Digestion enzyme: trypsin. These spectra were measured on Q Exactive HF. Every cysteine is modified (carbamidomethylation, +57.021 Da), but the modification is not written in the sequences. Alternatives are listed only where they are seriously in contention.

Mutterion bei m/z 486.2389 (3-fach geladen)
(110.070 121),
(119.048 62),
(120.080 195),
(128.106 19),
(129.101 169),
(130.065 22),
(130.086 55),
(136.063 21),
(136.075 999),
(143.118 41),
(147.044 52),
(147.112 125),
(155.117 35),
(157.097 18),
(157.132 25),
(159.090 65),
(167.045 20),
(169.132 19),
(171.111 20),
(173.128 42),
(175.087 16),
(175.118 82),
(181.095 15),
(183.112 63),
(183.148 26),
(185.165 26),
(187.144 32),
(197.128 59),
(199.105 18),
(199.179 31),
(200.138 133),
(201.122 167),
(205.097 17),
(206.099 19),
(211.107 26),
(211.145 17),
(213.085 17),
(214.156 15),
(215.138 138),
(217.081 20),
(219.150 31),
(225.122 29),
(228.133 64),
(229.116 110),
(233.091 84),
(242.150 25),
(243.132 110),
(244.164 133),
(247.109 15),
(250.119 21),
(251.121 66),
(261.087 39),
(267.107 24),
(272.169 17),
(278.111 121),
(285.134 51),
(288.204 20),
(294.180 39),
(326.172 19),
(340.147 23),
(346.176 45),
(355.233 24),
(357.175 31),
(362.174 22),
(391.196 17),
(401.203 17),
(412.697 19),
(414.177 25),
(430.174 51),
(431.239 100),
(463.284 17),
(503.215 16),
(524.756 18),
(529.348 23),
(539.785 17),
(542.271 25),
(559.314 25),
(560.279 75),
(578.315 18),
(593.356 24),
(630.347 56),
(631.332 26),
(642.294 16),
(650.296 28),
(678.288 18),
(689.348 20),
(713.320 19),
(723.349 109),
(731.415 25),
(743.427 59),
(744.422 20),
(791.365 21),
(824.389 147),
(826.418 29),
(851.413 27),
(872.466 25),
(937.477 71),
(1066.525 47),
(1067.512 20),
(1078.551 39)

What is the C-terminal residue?
Lysine [K].

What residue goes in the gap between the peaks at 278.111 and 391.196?
Delta = 113.085; match: leucine or isoleucine (L/I) (residue mass 113.084).

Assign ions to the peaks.
147.112 [y1], 294.180 [y2], 431.239 [y3], 560.279 [y4], 723.349 [y5], 362.174 [y5^2], 824.389 [y6], 412.697 [y6^2], 937.477 [y7], 1066.525 [y8], 278.111 [b2], 391.196 [b3], 129.101 [y1-H2O], 130.086 [y1-NH3], 542.271 [y4-H2O], 524.756 [y8-H2O^2], 261.087 [b2-NH3], 503.215 [b4-NH3], 250.119 [a2], 187.144 [int(LT-CO)], 197.128 [int(LT-H2O)], 200.138 [int(NL-CO)], 215.138 [int(LT)], 225.122 [int(LE-H2O)], 228.133 [int(NL)], 243.132 [int(LE)], 267.107 [int(EH)], 285.134 [int(HF)], 357.175 [int(NLE)], 414.177 [int(EHF)], 110.070 [immonium H], 120.080 [immonium F], 136.075 [immonium Y]

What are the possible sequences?
#1 YNLELTYEHFK 90%

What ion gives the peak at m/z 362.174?
The peak at m/z 362.174 belongs to y5^2, i.e. the last 5 residues (YEHFK), charge 2+.

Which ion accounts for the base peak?
The ion at m/z 136.075 is immonium Y, corresponding to the immonium ion of tyrosine.

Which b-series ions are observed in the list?
b2 and b3.